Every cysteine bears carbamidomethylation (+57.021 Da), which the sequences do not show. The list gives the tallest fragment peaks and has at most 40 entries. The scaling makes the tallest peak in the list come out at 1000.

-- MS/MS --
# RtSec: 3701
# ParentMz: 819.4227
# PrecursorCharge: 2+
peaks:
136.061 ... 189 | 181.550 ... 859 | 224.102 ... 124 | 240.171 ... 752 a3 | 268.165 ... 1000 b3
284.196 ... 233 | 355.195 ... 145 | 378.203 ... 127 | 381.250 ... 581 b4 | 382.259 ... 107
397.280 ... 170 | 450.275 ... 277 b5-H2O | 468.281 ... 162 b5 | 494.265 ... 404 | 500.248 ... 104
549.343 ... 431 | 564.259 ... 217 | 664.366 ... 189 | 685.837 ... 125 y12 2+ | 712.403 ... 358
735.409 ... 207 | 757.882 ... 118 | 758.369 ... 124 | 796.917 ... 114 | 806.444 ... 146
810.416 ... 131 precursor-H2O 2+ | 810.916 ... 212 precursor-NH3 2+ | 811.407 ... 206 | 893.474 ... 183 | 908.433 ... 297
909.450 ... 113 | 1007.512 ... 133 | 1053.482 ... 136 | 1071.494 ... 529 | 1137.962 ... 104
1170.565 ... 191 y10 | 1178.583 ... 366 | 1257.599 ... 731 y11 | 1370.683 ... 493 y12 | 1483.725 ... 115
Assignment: AVPLSSHDDLDDILK
Certainty: 60%

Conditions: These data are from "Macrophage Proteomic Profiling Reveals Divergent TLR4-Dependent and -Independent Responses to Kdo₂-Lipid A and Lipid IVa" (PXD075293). Sample from Mus musculus. Immortalized mouse bone-marrow-derived macrophages were stimulated with hexa-acylated Kdo2-lipid A or tetra-acylated lipid IVa extracellularly, by transfection, or by Pam3CSK4 priming followed by transfection (non-canonical inflammasome stimulation), and profiled by label-free proteomics. These runs are a pilot comparing acyloxyacyl hydrolase (AOAH) knockout and wild-type macrophages under double stimulation with Kdo2-lipid A. Conditions of this sample: strain: immortalized bone-marrow-derived macrophages (iBMDM); material: cells; genotype: wild type; treatment: Pam3CSK4 priming then transfected Kdo2-lipid A (double stimulation); time: 6 h priming then 24 h transfection. Cleaved with trypsin. Fragmentation was carried out by HCD, with LTQ Orbitrap Elite as the instrument.